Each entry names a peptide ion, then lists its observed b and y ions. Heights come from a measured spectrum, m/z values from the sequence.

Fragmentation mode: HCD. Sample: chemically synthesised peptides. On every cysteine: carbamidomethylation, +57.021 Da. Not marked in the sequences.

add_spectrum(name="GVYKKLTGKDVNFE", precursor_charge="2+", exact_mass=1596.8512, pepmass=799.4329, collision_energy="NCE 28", mz=[148.060,157.097,295.129,320.160,409.172,448.255,488.303,508.240,545.816,575.809,576.350,595.351,623.267,639.856,652.372,689.434,721.388,725.906,751.362,808.384,847.504,909.431,975.599,1022.515,1090.625,1150.610,1189.694,1278.705,1303.737,1441.769], intensity=[4,7,33,15,18,6,4,6,6,3,25,21,2,19,66,36,25,100,6,29,6,33,13,35,9,39,24,6,7,2], ann=["y1","b2","y2","b3","y3","b4","b9++","y4","b10++","y10++","b5","b11++","y5","y11++","b12++","b6","y12++","b13++","y6","y7","b8","y8","b9","y9","b10","y10","b11","y11","b12","y12"])

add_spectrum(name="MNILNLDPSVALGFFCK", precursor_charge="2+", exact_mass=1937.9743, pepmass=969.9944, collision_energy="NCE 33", mz=[147.113,246.091,307.143,359.175,454.212,472.259,586.302,601.280,658.302,699.386,771.386,842.423,941.491,1028.523,1125.576,1240.603,1353.687,1467.730,1580.814], intensity=[6,100,17,49,14,6,5,9,23,4,15,21,3,3,44,12,5,7,2], ann=["y1","b2","y2","b3","y3","b4","b5","y4","y5","b6","y6","y7","y8","y9","y10","y11","y12","y13","y14"])

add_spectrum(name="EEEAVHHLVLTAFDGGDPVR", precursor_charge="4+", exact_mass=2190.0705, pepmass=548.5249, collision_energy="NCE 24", mz=[175.119,186.124,243.637,259.092,272.148,274.187,300.659,358.172,371.240,431.706,473.225,486.267,522.759,531.263,543.289,545.286,550.270,569.278,579.301,600.310,629.825,665.344,715.337,738.878,796.391,824.902,853.413,862.405,910.926,945.442,1044.511,1157.595], intensity=[5,33,7,1,2,4,10,15,100,7,3,24,12,5,28,2,3,1,17,55,24,63,43,16,17,3,3,2,3,1,5,2], ann=["y1","y3++","y4++","b2","y5++","y2","y6++","y7++","y3","y8++","b8++","y4","b9++","b14+++","y5","y15+++","b15+++","b16+++","b10++","y6","b11++","b12++","y7","b13++","b14++","b15++","b16++","y8","b17++","b8","b9","b10"])

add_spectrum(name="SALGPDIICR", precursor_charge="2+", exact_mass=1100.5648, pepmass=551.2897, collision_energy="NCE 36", mz=[159.076,175.119,272.160,329.182,335.150,387.202,415.713,448.234,561.318,676.345,773.397,830.419,943.503], intensity=[23,13,8,4,16,39,6,38,46,39,57,100,14], ann=["b2","y1","b3","b4","y2","y6++","y7++","y3","y4","y5","y6","y7","y8"])

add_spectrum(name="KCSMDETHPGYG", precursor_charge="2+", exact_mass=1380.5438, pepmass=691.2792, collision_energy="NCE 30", mz=[239.103,289.133,296.124,393.177,495.194,530.236,572.232,622.232,627.232,631.283,653.763,751.275,760.326,852.323,875.353,989.382,1006.393,1093.426,1253.456], intensity=[12,12,3,100,9,6,18,6,6,6,15,3,6,6,6,61,6,24,18], ann=["y2","b2","y3","y4","b8++","y5","b10++","b5","y11++","y6","b11++","b6","y7","b7","y8","b8","y9","y10","y11"])

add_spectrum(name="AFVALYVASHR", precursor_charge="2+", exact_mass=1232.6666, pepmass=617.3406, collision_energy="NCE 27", mz=[175.119,219.113,312.178,318.181,366.693,389.218,399.210,423.235,458.754,470.247,502.302,508.288,569.315,581.822,665.366,732.379,764.434,835.471,845.463,916.500,1015.568], intensity=[10,56,5,44,3,40,18,4,18,38,18,38,48,7,9,100,3,3,56,77,33], ann=["y1","b2","y2","b3","y6++","b4","y3","y7++","y8++","y4","b5","y9++","y5","y10++","b6","y6","b7","b8","y7","y8","y9"])

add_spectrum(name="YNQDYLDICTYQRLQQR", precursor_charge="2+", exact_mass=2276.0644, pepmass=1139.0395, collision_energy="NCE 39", mz=[175.119,278.114,303.178,406.172,431.236,521.199,544.320,626.814,683.356,740.870,878.944,1000.486,1057.508], intensity=[27,18,10,3,4,20,10,7,100,7,49,5,6], ann=["y1","b2","y2","b3","y3","b4","y4","y9++","y10++","y11++","y13++","y15++","y16++"])

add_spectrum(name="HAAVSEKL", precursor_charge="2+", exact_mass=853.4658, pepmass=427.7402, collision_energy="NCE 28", mz=[132.102,209.103,260.197,280.140,379.209,466.241,476.271,575.340,595.283,646.377,717.414,723.378], intensity=[23,90,45,27,51,32,12,20,100,35,35,15], ann=["y1","b2","y2","b3","b4","b5","y4","y5","b6","y6","y7","b7"])

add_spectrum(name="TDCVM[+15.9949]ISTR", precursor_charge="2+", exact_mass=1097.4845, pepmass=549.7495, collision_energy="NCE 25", mz=[175.119,217.082,276.167,312.163,361.697,363.199,377.113,441.712,476.181,476.283,499.226,623.216,623.318,722.387,736.300,823.332,882.417,997.444], intensity=[7,40,12,1,2,52,36,100,11,41,19,13,96,53,8,2,63,7], ann=["y1","b2","y2","y5++","y6++","y3","b3","y7++","b4","y4","y8++","b5","y5","y6","b6","b7","y7","y8"])

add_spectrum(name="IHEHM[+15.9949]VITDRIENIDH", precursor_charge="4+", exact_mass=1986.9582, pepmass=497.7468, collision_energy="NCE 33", mz=[156.077,251.150,259.130,271.104,332.647,380.193,382.181,384.188,409.211,448.733,489.247,498.231,506.246,517.252,535.600,536.931,556.770,579.946,613.312,625.632,627.273,662.846,664.287,736.364,740.357,745.875,763.356,802.896,804.894,869.415,1112.533,1225.617], intensity=[100,22,14,31,34,12,11,4,1,11,7,11,6,23,2,5,58,2,49,20,2,16,6,6,2,1,5,6,4,1,3,1], ann=["y1","b2","b4++","y2","b5++","b3","b6++","y3","y10+++","y7++","b8++","y4","y8++","b4","b13+++","y13+++","y9++","y14+++","y10++","y15+++","y5","y11++","b5","y12++","y6","b12++","b6","b13++","y13++","y14++","y9","y10"])

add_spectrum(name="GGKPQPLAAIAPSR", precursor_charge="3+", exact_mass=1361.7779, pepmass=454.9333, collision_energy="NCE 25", mz=[175.119,180.106,215.624,234.632,243.145,262.151,272.166,283.158,307.685,339.700,340.198,343.203,359.204,375.219,410.737,430.241,448.272,467.279,468.257,502.798,543.325,565.309,614.362,678.393,685.399,749.430,798.483,820.468,895.536,933.552], intensity=[4,9,7,6,3,2,6,34,2,14,6,1,76,20,21,100,4,4,60,1,52,5,46,14,68,20,2,37,1,5], ann=["y1","y3++","y4++","b5++","b3","y2","y5++","b6++","y6++","b7++","b4","y7++","y3","b8++","b9++","y4","y9++","b10++","b5","b11++","y5","b6","y6","b7","y7","b8","y8","b9","y9","b10"])

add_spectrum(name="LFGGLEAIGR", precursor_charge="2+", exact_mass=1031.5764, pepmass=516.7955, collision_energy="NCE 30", mz=[175.119,232.140,261.160,318.181,345.224,375.203,416.262,460.253,545.304,658.388,688.366,715.410,772.431,919.500], intensity=[2,4,13,3,4,4,11,6,17,6,1,11,100,18], ann=["y1","y2","b2","b3","y3","b4","y4","y9++","y5","y6","b7","y7","y8","y9"])

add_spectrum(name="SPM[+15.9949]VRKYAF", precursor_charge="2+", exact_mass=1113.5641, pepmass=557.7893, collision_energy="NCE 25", mz=[166.086,185.092,237.123,332.127,358.200,400.187,431.196,439.731,465.747,475.250,514.273,528.282,587.297,684.383,715.392,783.451,878.455,930.487,949.492], intensity=[10,6,12,3,2,5,2,37,25,100,44,5,6,9,14,9,10,12,4], ann=["y1","b2","y2","b3","b6++","y3","b4","b7++","y7++","b8++","y8++","y4","b5","y5","b6","y6","b7","y7","b8"])

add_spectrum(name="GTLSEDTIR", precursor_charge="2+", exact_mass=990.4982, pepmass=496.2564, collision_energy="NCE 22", mz=[159.076,175.119,272.160,288.203,359.193,360.680,389.251,417.222,467.746,488.235,504.278,633.320,720.352,833.436], intensity=[18,4,5,2,9,2,5,58,4,2,20,33,100,32], ann=["b2","y1","b3","y2","b4","y6++","y3","y7++","y8++","b5","y4","y5","y6","y7"])